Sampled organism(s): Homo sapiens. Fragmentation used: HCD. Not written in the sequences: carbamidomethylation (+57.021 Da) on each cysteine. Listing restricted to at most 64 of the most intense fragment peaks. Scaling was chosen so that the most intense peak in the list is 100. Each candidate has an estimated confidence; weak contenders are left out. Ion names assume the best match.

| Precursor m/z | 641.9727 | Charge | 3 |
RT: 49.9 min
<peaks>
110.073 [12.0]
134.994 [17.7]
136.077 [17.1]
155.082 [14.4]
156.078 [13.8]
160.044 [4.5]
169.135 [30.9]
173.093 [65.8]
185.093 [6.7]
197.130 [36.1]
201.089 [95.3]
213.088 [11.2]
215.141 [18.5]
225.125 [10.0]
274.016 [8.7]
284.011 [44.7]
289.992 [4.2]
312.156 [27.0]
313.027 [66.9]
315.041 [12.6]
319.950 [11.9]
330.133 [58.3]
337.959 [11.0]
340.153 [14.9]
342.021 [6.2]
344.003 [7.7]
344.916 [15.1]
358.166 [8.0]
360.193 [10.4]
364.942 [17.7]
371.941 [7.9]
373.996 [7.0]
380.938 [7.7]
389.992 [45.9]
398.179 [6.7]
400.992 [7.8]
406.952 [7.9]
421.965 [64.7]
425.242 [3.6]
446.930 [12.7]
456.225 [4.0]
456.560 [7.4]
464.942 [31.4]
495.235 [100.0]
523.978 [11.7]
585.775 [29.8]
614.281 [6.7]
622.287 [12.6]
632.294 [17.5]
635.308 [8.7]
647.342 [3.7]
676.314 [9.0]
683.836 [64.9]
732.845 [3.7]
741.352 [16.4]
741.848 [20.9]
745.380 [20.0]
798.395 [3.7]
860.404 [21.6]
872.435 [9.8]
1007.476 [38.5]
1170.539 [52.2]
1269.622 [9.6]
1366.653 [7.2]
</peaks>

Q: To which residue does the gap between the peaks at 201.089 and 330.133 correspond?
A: The gap comes to 129.044. The residue that fits is glutamate (E), residue mass 129.043.

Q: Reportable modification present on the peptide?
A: No, nothing to report.

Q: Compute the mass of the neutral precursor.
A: The neutral mass is 1922.896 Da, from (m/z − 1.00728) × 3.

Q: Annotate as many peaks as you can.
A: H immonium at 110.073, Y immonium at 136.077, internal PG at 155.082, y1 at 156.078, internal PV-CO at 169.135, a2 at 173.093, internal DP-CO at 185.093, internal PV at 197.130, b2 at 201.089, internal DP at 213.088, internal DPV at 312.156, b3 at 330.133, internal EID-H2O at 340.153, internal EID at 358.166, internal PVY at 360.193, y4 at 398.179, internal IDPV at 425.242, y5 at 495.235, y10++ at 585.775, internal PVYFD at 622.287, y6 at 632.294, y11++ at 635.308, y12++ at 683.836, y13++ at 741.352, y13++ isotope at 741.848, y7 at 745.380, y8 at 860.404, y9 at 1007.476, y10 at 1170.539, y11 at 1269.622, y12 at 1366.653

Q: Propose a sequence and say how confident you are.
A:
1. AEEIDPVYFDLHPGQGH (99%)

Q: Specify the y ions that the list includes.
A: y1, y4, y5, y6, y7, y8, y9, y10, y11, y12 and y13.